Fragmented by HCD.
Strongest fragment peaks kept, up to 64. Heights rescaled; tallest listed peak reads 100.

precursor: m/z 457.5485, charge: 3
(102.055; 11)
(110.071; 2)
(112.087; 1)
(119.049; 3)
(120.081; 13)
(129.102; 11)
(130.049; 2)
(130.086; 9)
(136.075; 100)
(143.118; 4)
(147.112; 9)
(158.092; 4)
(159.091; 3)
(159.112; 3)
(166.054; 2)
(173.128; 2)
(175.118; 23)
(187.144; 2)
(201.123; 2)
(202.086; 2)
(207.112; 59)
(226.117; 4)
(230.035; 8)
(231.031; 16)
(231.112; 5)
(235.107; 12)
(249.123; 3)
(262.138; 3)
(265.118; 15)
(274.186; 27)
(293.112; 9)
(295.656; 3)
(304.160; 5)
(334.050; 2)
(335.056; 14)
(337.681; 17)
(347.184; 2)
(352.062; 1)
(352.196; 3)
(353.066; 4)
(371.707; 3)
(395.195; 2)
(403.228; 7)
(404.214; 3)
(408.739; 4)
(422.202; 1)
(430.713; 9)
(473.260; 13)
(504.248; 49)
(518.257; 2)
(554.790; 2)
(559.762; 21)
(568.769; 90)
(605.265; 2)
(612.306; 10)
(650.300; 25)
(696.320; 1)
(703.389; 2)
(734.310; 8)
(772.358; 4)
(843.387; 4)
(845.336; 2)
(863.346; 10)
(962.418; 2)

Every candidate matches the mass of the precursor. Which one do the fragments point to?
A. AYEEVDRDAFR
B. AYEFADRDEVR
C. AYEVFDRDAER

B, that is, AYEFADRDEVR. Count the b and y ions that match: 5 for A, 11 for B and 6 for C.

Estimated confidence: 99%
Matched peaks: 175.118 y1, 274.186 y2, 403.228 y3, 518.257 y4, 337.681 y5++, 395.195 y6++, 430.713 y7++, 504.248 y8++, 568.769 y9++, 650.300 y10++, 235.107 b2, 158.092 y1-NH3, 772.358 y6-NH3, 843.387 y7-NH3, 422.202 y7-NH3++, 559.762 y9-H2O++, 207.112 a2, 265.118 internal-YE-CO, 293.112 internal-YE, 102.055 Imm-E, 112.087 Imm-R-NH3, 120.081 Imm-F, 136.075 Imm-Y